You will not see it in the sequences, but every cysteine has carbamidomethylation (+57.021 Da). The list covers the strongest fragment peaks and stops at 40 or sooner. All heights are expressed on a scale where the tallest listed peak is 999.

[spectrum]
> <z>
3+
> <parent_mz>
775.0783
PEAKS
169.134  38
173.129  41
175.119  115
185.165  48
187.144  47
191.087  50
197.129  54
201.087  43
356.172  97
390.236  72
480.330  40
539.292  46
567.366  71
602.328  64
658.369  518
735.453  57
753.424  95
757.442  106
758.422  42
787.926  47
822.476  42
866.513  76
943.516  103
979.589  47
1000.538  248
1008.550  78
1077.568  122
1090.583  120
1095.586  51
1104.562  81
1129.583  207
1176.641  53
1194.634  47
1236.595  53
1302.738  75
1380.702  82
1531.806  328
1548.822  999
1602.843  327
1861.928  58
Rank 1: RLPISPASGESVEGWVPWSIR (prob. 99%)
Chemical formula: C106H163N29O30 | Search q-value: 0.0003
Peak assignments:
658.37 → y5
1000.54 → y8
1129.58 → y9
1077.57 → b11-H2O
175.12 → y1
757.44 → y6
943.52 → y7
1008.55 → b10
567.37 → b5
735.45 → b7
197.13 → internal VP
1176.64 → b12-H2O
1095.59 → b11
539.29 → b11-H2O 2+
480.33 → b4
169.13 → internal VP-CO

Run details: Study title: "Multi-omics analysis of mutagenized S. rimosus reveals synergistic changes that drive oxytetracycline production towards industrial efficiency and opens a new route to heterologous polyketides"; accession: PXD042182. Derived from Streptomyces rimosus subsp. rimosus. Sample details: material: cells. Enzymatic digestion was performed using trypsin. Instrument for these spectra: Q Exactive HF. Multiply charged fragments may be listed at their singly charged m/z, since the data were charge-deconvoluted.